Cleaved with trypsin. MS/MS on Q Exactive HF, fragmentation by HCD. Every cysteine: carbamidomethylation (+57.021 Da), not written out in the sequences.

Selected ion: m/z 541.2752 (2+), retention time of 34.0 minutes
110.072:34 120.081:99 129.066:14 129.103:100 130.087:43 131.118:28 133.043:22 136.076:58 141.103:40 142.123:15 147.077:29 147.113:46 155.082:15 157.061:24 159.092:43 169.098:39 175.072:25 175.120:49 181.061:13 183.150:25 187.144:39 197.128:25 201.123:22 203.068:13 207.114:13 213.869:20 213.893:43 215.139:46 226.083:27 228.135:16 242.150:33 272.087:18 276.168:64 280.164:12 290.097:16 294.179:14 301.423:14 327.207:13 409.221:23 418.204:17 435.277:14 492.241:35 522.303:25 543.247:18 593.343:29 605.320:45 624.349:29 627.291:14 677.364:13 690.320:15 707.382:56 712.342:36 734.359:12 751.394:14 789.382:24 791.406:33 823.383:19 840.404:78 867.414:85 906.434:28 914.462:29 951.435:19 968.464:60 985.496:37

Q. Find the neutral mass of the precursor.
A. With 1.00728 as the proton mass, (m/z − 1.00728) × 2 = 1080.536 Da.

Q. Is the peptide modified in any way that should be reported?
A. No modification to report.

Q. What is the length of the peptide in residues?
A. A total of 9 residues.

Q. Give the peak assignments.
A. 175.120 y1, 409.221 y3, 522.303 y4, 593.343 y5, 707.382 y6, 867.414 y7, 968.464 y8, 215.139 b2, 951.435 y8-NH3, 197.128 b2-H2O, 187.144 a2, 120.081 F immonium, 133.043 C(cam) immonium

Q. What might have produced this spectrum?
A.
1) ITCNALFSR, high

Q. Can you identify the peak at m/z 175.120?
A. m/z 175.120 is assigned as y1, that is, the last residue (R), charge 1+.

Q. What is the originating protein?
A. glucuronosyltransferase (ugt2a1, A0A8M1NX95), residues 129 to 137.